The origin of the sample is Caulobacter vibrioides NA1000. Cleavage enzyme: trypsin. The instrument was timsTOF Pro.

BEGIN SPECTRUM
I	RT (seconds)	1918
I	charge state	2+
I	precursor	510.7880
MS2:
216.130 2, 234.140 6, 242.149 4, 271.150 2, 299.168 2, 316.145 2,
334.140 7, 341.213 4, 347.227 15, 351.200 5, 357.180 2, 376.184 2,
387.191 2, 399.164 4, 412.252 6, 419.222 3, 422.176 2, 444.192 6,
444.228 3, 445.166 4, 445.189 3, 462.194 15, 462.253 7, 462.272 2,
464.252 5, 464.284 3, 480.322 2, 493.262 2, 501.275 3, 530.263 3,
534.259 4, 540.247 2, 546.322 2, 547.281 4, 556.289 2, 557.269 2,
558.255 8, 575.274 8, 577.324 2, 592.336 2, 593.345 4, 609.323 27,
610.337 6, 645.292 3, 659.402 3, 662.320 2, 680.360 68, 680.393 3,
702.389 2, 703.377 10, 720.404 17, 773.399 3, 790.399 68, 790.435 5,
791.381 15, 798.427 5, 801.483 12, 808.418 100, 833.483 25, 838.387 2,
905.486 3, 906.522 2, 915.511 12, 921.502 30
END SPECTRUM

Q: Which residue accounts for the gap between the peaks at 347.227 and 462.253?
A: The gap equals 115.026 and corresponds to aspartate (D), which has a residue mass of 115.027.

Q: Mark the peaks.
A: y2 +SK 234.140, y3 +I 347.227, y4 +D 462.253, y5 +F 609.323, y6 +A 680.360, y7 +Q 808.418, y8 +L 921.502, b3 +VLQ 341.213, b4 +A 412.252, y2-H2O 216.130, y7-H2O 790.399, y7-NH3 791.381, internal-LQ 242.149, internal-AFD 334.140, internal-FDI 376.184, internal-QAFD 462.194

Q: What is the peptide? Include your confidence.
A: VLQAFDISK
How sure: very high, 99%
Close rivals: none found